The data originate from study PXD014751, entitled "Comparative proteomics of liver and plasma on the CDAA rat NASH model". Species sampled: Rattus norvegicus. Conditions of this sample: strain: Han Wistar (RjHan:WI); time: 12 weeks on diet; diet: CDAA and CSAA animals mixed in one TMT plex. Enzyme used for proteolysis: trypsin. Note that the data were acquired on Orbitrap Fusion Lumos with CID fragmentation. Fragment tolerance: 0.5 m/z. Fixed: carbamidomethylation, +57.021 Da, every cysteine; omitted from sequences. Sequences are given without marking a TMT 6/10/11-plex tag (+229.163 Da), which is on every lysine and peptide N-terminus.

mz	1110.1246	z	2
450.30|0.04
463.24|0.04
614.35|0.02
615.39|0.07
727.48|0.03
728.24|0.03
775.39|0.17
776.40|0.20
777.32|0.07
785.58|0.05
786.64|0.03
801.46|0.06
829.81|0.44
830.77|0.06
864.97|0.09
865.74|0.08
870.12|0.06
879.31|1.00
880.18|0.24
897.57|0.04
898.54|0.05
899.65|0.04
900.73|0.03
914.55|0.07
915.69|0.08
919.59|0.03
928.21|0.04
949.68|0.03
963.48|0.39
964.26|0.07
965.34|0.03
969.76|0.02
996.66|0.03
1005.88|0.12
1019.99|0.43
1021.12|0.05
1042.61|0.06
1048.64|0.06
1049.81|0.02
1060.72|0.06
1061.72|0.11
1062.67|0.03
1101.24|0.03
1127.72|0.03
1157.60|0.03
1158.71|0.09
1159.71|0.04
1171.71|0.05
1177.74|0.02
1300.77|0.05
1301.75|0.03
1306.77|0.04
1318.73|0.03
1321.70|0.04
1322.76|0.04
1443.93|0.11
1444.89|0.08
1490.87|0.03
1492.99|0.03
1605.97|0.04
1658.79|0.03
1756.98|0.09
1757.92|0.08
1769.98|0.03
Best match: SLGQWLQEEKVPAIY
Confidence: near certain, 99%
Mods: only the fixed ones
Molecular formula: C98[13C]8H165N21[15N]2O28
Calculated monoisotopic mass: 2218.2403 Da
Intensity explained: 54%
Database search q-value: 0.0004
Protein match: Carbamoyl-phosphate synthase [ammonia], mitochondrial (Cps1, P07756)
Protein positions: 148-162
Organism: Rattus norvegicus
Residues whose order the peaks leave open: S1-Q4, P12-A13
Explained peaks: 463.24: y4, 615.39: b4, 801.46: b5, 829.81: b10^2, 879.31: b11^2, 897.57: b6-NH3, 914.55: b6, 919.59: y6, 963.48: b13^2, 1019.99: b14^2, 1042.61: b7, 1048.64: y7, 1049.81: y7 13C, 1101.24: precursor-H2O^2, 1171.71: b8, 1177.74: y8, 1300.77: b9, 1301.75: b9 13C, 1756.98: b11, 1757.92: b11 13C